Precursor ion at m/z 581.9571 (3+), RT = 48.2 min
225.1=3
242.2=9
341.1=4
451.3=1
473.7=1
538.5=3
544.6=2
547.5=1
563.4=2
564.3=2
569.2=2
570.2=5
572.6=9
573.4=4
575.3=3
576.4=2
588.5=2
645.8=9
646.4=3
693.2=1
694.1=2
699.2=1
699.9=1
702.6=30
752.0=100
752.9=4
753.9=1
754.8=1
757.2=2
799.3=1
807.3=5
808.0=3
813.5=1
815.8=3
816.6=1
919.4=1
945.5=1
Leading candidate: IQVIDGGDVSEHAFEK - probable
Elemental formula: C76H118N20O27
Calculated mass: 1742.8475 Da
Error: +1.1 ppm
Matched intensity: 70%
Cleavages seen: 5 of 15
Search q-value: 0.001
Protein: Leucine--tRNA ligase (leuS, A0A1M6BID4)
Taxon: Butyrivibrio fibrisolvens
Precursor neutral mass: 1742.849 Da
Ion assignments:
225.1	b2-NH3+
242.2	b2+
341.1	b3+
569.2	b5+
645.8	y12++
702.6	y13++
752.0	y14++
815.8	y15++

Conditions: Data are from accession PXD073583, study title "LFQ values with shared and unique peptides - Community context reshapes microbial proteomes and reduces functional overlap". Sample conditions: medium: YCFA medium. For digestion, trypsin was used. The spectra were recorded with CID fragmentation. MS2 resolution: low (0.5 m/z tolerance).